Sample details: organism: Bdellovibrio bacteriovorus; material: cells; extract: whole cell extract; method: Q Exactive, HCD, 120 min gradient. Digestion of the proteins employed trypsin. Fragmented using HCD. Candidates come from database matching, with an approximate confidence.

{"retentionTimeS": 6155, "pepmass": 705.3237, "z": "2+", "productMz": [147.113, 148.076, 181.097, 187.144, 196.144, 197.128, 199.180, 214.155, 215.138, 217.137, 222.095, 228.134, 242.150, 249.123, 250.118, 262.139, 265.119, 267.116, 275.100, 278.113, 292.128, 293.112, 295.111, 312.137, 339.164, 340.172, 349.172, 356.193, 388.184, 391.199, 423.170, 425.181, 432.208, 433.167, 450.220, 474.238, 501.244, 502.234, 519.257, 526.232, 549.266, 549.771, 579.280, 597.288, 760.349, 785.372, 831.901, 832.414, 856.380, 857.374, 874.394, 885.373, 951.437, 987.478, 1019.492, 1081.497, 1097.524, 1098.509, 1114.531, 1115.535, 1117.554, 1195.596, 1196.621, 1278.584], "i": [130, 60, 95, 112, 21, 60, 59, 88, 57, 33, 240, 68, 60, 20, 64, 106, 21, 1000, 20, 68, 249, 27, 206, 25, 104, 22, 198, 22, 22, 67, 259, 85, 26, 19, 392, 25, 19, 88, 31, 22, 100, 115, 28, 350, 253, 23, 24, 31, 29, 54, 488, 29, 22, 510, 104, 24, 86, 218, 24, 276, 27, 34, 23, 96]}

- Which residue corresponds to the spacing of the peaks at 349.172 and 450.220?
  A gap of 101.048 fits threonine (T), residue mass 101.048.

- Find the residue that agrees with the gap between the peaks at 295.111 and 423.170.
  The distance between the peaks is 128.059, which fits the residue mass of glutamine (Q), 128.059.

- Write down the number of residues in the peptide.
  Residues: 11.

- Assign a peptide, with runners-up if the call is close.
  MYQINYFTSDK
Reliability: confident, 99%

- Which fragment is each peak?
  147.11	y_1
214.16	int(QI-CO)
228.13	int(IN)
242.15	int(QI)
249.12	int(FT)
250.12	int(NY-CO)
262.14	y_2
267.12	a_2
278.11	int(NY)
292.13	int(YQ)
295.11	b_2
349.17	y_3
356.19	int(QIN)
391.20	int(INY)
423.17	b_3
425.18	int(NYF)
432.21	y_4-H2O
450.22	y_4
519.26	int(YQIN)
526.23	int(NYFT)
549.27	y_9-H2O 2+
549.77	y_9-H2O 2+ isotope
579.28	y_5-H2O
597.29	y_5
760.35	y_6
856.38	y_7-H2O
857.37	y_7-NH3
874.39	y_7
987.48	y_8
1097.52	y_9-H2O
1098.51	y_9-NH3
1115.54	y_9

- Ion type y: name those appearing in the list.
  y1, y2, y3, y4, y5, y6, y7, y8 and y9.

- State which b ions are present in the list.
  b2 and b3.

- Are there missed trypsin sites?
  It has none.